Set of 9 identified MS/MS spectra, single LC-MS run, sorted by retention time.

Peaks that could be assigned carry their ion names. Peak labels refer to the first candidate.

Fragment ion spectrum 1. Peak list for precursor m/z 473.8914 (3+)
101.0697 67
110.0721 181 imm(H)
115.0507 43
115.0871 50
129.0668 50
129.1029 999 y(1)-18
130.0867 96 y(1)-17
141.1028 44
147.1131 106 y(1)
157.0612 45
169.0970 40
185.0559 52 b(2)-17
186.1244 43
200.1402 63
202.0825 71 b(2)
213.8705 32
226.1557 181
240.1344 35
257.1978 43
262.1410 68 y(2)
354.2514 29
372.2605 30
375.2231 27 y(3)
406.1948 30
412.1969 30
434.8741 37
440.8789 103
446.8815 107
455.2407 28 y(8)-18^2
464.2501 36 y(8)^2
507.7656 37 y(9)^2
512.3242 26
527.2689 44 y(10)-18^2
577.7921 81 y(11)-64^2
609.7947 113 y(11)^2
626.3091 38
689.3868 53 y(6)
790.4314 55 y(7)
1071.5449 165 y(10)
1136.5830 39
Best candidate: SNM(ox)GSHTGKELDK, 99%
Calculated monoisotopic mass: 1418.6460 Da
Backbone bonds with an ion: 9 of 12

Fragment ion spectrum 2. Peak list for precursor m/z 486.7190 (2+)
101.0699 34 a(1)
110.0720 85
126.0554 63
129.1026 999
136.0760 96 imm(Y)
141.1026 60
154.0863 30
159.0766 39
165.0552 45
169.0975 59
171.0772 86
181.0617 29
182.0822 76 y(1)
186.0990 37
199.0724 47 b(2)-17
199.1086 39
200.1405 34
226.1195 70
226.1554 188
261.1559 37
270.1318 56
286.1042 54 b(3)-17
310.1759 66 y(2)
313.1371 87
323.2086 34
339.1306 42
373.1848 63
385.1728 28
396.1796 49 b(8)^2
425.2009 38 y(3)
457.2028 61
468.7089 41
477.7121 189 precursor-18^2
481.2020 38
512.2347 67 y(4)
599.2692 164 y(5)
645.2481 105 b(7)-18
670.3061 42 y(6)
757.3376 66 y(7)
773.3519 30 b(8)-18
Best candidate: QSSASSDKY, 99%
Calculated monoisotopic mass: 971.4196 Da
Backbone bonds with an ion: 7 of 8

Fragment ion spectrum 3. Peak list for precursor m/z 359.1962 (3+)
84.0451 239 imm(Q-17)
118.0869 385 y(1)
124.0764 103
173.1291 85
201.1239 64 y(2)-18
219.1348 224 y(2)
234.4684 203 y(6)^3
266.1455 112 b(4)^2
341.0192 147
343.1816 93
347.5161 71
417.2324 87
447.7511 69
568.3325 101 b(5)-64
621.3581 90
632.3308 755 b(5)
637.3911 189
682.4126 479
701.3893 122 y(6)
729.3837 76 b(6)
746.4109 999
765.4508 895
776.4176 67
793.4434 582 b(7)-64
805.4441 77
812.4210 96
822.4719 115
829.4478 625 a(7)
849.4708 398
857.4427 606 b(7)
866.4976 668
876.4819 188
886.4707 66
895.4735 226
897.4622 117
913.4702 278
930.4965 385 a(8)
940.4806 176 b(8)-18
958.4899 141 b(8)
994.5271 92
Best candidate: RM(ox)ARTPQTV, 99%
Calculated monoisotopic mass: 1074.5604 Da
Backbone bonds with an ion: 6 of 8

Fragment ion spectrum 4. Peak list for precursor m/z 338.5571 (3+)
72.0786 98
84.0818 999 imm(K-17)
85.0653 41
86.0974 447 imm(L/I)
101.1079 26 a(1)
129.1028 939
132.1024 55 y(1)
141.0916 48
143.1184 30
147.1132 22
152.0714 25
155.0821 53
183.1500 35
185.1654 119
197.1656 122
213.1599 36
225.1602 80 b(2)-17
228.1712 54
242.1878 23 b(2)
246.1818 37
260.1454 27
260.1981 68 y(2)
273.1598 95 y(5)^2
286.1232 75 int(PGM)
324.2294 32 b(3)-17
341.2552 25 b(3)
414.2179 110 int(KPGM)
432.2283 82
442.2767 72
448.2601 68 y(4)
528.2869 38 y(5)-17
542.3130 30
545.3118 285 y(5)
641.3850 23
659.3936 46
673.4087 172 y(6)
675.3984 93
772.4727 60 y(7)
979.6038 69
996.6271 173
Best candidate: KIVKPGMKL, 99%
Calculated monoisotopic mass: 1012.6467 Da
Backbone bonds with an ion: 6 of 8

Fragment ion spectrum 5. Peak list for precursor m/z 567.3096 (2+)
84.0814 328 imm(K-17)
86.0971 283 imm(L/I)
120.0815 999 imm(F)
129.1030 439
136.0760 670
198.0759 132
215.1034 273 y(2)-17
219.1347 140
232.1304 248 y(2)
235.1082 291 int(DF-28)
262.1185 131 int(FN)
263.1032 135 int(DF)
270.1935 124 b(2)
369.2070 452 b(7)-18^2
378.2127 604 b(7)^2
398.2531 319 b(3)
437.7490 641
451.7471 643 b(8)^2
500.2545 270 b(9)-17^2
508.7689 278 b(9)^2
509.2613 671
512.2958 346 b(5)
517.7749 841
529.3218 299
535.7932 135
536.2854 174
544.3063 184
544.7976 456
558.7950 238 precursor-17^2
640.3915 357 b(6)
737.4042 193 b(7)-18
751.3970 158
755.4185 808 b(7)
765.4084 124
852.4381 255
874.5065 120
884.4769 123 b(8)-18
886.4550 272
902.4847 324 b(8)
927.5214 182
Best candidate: RLQGGKDFNV, 99%
Calculated monoisotopic mass: 1132.5989 Da
Backbone bonds with an ion: 7 of 9

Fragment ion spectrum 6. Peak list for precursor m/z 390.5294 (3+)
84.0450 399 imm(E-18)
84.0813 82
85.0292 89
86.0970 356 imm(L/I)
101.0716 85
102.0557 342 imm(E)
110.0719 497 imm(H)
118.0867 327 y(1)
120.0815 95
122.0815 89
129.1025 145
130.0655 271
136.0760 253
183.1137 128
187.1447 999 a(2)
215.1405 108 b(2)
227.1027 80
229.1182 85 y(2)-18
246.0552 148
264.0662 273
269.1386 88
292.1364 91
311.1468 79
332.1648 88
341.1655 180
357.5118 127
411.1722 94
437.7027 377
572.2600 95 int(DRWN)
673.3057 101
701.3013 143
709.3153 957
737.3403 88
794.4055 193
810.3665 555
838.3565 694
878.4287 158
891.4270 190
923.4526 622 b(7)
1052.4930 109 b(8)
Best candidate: TLHDRWNEV, 90%
Calculated monoisotopic mass: 1168.5625 Da
Backbone bonds with an ion: 3 of 8

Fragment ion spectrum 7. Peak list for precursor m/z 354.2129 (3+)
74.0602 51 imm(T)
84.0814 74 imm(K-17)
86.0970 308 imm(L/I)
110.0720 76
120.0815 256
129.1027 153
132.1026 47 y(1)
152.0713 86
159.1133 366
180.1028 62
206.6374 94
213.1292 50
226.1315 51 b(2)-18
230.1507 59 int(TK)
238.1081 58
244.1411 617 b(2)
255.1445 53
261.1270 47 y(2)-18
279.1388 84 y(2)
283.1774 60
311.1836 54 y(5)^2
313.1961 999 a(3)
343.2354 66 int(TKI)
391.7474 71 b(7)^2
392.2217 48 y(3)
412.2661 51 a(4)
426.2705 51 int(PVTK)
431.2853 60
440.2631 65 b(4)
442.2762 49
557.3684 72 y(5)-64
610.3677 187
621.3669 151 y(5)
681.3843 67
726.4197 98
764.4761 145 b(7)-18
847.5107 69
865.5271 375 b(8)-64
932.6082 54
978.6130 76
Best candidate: RSPVTKIM(ox)L, 99%
Calculated monoisotopic mass: 1059.6111 Da
Backbone bonds with an ion: 5 of 8

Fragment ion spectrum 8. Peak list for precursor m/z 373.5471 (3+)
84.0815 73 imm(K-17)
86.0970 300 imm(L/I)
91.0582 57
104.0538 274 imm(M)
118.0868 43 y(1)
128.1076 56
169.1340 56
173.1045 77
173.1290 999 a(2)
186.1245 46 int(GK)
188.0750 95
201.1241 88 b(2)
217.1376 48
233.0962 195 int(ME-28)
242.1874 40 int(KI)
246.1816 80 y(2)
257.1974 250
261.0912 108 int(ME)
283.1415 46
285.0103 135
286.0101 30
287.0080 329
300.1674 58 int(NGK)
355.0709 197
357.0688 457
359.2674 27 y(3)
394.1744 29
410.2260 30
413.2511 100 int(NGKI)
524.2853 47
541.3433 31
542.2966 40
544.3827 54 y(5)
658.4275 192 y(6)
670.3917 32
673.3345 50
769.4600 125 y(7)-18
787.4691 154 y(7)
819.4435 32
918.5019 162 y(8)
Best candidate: SLMENGKIKV, 99%
Calculated monoisotopic mass: 1117.6165 Da
Backbone bonds with an ion: 7 of 9

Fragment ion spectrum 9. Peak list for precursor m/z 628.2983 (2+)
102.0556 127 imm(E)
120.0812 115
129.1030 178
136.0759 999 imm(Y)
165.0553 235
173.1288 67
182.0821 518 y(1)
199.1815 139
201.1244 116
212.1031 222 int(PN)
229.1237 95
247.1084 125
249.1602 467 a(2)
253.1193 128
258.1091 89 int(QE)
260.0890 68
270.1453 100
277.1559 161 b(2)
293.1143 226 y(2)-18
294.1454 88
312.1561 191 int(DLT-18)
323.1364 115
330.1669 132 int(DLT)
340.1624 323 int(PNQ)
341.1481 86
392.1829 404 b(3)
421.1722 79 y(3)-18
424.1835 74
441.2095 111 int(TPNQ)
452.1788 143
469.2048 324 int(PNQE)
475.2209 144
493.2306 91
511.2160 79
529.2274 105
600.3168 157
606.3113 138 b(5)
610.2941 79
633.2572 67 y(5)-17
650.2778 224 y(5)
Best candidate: YLDLTPNQEY, 90%
Calculated monoisotopic mass: 1254.5768 Da
Backbone bonds with an ion: 4 of 9

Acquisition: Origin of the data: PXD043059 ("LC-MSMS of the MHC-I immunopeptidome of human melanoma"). The material is from Homo sapiens. Conditions of this sample: extract: MHC class I immunoprecipitated peptides. No protease was used to prepare these peptides. Run on orbitrap.